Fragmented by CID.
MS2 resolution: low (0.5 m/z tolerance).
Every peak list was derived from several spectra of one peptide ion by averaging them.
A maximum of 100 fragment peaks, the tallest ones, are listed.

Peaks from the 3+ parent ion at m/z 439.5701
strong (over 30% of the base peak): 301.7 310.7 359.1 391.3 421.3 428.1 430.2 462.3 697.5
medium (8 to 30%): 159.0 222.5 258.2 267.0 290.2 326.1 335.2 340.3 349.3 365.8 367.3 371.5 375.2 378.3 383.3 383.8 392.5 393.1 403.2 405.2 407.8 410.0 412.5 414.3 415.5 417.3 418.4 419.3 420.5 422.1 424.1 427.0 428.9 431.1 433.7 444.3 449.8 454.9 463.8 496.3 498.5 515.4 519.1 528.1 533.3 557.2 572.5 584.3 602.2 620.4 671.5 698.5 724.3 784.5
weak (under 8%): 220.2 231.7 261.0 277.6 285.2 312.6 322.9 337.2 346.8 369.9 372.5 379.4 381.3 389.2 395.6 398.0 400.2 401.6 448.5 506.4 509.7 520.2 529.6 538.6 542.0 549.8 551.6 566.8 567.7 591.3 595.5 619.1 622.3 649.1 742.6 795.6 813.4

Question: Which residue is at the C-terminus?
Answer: R, arginine.

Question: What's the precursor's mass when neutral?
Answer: The value is 1315.688 Da, the product of (m/z − 1.00728) and 3.

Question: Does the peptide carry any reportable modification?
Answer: No reportable modification.

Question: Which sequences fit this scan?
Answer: SVHFLISAATDR 0.99

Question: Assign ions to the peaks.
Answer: 428.1 [b8^2], 462.3 [y4], 697.5 [b6], 391.3 [y3], 310.7 [y6^2], 349.3 [b6^2], 463.8 [b9^2], 620.4 [y6], 533.3 [y5], 444.3 [y4-H2O], 584.3 [b5], 424.1 [y8^2], 784.5 [b7], 367.3 [y7^2], 393.1 [b7^2], 290.2 [y2], 698.5 [b6 isotope], 231.7 [y4^2]

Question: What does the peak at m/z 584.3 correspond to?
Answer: Peak m/z 584.3 -> b5: the first 5 residues (SVHFL), charge 1+.

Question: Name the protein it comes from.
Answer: U3 small nucleolar RNA-associated protein 21 homolog (SPCC1672.07, O14053), residues 347 to 358.

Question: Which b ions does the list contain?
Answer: b5, b6, b7, b8 and b9.